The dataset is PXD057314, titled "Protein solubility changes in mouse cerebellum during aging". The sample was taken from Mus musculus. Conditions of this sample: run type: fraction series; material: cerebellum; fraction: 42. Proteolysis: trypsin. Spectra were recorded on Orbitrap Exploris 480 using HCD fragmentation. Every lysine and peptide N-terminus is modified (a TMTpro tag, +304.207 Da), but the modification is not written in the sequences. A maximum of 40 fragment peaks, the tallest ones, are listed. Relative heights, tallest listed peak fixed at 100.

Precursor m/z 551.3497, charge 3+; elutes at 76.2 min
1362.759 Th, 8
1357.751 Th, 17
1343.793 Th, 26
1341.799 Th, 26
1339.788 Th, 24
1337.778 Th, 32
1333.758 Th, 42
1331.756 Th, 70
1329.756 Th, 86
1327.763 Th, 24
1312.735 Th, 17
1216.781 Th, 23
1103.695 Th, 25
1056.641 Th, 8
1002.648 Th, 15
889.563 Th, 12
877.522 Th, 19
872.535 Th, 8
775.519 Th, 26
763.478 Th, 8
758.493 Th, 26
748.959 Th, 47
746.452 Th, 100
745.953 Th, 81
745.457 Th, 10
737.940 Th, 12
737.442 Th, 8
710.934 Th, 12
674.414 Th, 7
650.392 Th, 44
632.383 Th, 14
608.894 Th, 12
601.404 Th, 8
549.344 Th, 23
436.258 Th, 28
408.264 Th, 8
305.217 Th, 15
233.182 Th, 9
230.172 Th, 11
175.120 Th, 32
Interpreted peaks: 175.120 = y1 +R, 775.519 = y4 +PAK, 889.563 = y5 +N, 1002.648 = y6 +I, 1103.695 = y7 +T, 1216.781 = y8 +L, 608.894 = y8++, 436.258 = b1 +M, 549.344 = b2 +L, 650.392 = b3 +T, 763.478 = b4 +I, 877.522 = b5 +N, 758.493 = y4-NH3, 872.535 = y5-NH3, 632.383 = b3-H2O, 408.264 = a1, 601.404 = int(PAK), 305.217 = whole tag
Putative peptide: MLTINPAKR [0.99]
Precursor error: +10.4 ppm
Share of listed intensity explained: 34%
Cleavages seen: 6 of 8
Precursor neutral mass: 1651.027 Da
Order not shown by the fragments: P6-K8